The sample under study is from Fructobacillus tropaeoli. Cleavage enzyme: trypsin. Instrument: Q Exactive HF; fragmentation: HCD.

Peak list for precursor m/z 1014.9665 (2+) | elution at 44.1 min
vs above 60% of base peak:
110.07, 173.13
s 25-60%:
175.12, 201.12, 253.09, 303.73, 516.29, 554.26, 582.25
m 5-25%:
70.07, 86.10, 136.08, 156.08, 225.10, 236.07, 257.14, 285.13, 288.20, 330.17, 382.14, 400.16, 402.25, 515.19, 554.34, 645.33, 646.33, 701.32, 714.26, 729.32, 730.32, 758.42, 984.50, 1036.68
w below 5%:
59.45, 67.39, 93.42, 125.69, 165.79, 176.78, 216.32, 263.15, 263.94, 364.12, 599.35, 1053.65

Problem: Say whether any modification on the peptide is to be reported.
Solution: No, none to report.

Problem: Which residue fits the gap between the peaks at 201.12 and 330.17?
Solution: The gap is 129.05, which matches glutamate (E), residue mass 129.04.

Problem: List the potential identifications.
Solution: SIEDHFDSNPELENNLR
ID confidence: 0.99
Other candidates: none in contention

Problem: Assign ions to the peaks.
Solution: y1 = 175.12 | y2 = 288.20 | y3 = 402.25 | y4 = 516.29 | y5 = 645.33 | y6 = 758.42 | y8 = 984.50 | b2 = 201.12 | b3 = 330.17 | b5 = 582.25 | b6 = 729.32 | a2 = 173.13 | a5 = 554.26 | a6 = 701.32 | int(DH-CO) = 225.10 | int(DH) = 253.09 | int(HF-CO) = 257.14 | int(HF) = 285.13 | int(EDH-H2O) = 364.12 | int(EDH) = 382.14 | int(DHF) = 400.16 | int(DHFD) = 515.19 | immonium P = 70.07 | immonium L/I = 86.10 | immonium H = 110.07

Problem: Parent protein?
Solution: UTP--glucose-1-phosphate uridylyltransferase (galU, A0A3F3H6T5), residues 63 to 79.

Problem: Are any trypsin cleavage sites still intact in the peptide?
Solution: It has none.

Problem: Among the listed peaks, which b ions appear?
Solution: b2, b3, b5 and b6.